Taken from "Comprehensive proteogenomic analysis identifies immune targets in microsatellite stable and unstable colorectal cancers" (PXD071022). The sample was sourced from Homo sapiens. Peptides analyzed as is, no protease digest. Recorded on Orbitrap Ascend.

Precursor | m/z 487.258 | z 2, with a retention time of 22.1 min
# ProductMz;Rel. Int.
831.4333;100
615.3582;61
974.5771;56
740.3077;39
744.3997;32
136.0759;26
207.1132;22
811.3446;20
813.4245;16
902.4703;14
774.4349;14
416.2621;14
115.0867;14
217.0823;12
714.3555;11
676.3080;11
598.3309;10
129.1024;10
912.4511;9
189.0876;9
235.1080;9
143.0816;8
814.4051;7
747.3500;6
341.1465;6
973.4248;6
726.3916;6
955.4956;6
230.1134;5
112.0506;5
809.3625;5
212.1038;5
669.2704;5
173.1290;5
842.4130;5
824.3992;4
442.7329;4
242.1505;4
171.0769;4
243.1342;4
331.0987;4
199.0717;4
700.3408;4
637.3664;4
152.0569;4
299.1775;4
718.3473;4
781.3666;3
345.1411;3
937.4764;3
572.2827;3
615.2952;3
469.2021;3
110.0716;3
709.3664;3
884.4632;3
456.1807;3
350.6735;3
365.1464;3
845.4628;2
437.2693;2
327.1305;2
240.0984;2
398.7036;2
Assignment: AASEQARQL [99%]
Cleavages seen: 7 of 8
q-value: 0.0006
Protein match: NF-kappa-B essential modulator (IKBKG, Q9Y6K9)
Location: 176-184
Protein's organism: Homo sapiens
Measured neutral mass: 972.501 Da
Residues the ladder does not order: Q5-A6
Fragment ions: 115.0867 -> a2, 143.0816 -> b2, 189.0876 -> int SE-CO, 199.0717 -> int SE-H2O, 212.1038 -> b3-H2O, 217.0823 -> int SE, 230.1134 -> b3, 242.1505 -> y2-H2O, 243.1342 -> y2-NH3, 327.1305 -> int SEQ-H2O, 341.1465 -> b4-H2O, 345.1411 -> int SEQ, 416.2621 -> y3, 442.7329 -> y8-H2O^2+, 469.2021 -> b5-H2O, 598.3309 -> y5-NH3, 615.3582 -> y5, 714.3555 -> b7, 726.3916 -> y6-H2O, 744.3997 -> y6, 813.4245 -> y7-H2O, 814.4051 -> y7-NH3, 824.3992 -> b8-H2O, 831.4333 -> y7, 842.4130 -> b8, 884.4632 -> y8-H2O, 902.4703 -> y8